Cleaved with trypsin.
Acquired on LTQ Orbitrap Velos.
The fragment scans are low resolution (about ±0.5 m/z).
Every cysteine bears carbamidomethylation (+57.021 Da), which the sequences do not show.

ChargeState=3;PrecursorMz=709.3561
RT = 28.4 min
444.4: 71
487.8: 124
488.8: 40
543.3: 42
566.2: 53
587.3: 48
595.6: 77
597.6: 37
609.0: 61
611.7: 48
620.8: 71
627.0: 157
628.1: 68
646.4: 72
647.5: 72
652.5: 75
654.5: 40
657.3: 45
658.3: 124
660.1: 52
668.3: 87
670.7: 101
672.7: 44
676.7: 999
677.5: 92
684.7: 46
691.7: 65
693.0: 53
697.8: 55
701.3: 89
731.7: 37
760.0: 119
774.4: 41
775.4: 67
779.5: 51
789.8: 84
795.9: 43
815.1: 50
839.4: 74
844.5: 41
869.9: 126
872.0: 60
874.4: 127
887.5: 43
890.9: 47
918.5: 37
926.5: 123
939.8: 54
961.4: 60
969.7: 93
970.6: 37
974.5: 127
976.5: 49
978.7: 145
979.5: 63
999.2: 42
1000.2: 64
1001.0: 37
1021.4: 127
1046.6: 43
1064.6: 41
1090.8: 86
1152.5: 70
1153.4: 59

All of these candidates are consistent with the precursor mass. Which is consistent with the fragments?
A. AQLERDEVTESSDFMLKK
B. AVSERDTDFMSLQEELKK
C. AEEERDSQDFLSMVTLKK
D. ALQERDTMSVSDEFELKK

B, AVSERDTDFMSLQEELKK.

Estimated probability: 99%
What each peak is: 487.8 y(8)++, 543.3 b(5)+, 627.0 y(10)++, 646.4 y(5)+, 658.3 b(6)+, 668.3 b(12)-NH3++ or b(12)-H2O++, 676.7 b(12)++, 774.4 y(6)+, 869.9 b(15)++, 874.4 b(8)+, 887.5 y(7)+, 926.5 b(16)++, 969.7 y(16)-H2O++, 974.5 y(8)+, 978.7 y(16)++, 1021.4 b(9)+, 1152.5 b(10)+, 1153.4 b(10)+ iso1